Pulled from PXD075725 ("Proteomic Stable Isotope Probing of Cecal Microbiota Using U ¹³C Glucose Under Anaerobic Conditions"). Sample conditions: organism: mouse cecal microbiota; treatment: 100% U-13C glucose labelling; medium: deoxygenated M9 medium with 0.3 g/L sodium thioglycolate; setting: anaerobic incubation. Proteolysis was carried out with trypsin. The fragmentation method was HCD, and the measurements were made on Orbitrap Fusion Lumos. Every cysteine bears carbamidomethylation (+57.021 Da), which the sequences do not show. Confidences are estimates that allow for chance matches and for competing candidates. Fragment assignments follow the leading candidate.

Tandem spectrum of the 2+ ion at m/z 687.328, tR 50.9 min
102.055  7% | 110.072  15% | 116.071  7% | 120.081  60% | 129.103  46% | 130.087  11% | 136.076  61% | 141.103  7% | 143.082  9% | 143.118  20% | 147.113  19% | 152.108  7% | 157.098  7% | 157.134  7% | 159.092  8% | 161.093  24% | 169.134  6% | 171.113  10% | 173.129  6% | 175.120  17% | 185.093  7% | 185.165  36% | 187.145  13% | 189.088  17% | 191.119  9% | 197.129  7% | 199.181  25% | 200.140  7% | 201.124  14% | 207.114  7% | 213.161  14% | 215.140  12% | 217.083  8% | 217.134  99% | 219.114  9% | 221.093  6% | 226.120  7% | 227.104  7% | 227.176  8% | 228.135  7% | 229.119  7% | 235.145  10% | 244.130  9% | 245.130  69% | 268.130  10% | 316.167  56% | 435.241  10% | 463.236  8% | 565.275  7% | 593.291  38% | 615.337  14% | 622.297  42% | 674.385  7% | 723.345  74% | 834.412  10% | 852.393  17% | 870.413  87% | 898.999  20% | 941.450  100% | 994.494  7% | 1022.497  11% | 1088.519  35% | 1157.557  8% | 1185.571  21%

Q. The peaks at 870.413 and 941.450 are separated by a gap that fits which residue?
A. The peaks are 71.037 apart, matching alanine (A) with residue mass 71.037.

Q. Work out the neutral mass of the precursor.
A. The calculation (m/z − 1.00728) × 2 returns 1372.641 Da.

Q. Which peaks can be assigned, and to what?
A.
| m/z | ion |
|---|---|
| 941.450 | y8 |
| 870.413 | y7 |
| 723.345 | y6 |
| 120.081 | imm(F) |
| 316.167 | int PFA |
| 622.297 | y5 |
| 593.291 | y10++ |
| 1088.519 | y9 |
| 161.093 | a2 |
| 1185.571 | y10 |
| 189.088 | b2 |
| 268.130 | b3-H2O |
| 463.236 | int PFAF |
| 565.275 | y4 |
| 102.055 | imm(E) |

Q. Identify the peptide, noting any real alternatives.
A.
- TSPFAFTGNRFE: confident

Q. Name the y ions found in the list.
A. y4, y5, y6, y7, y8, y9 and y10.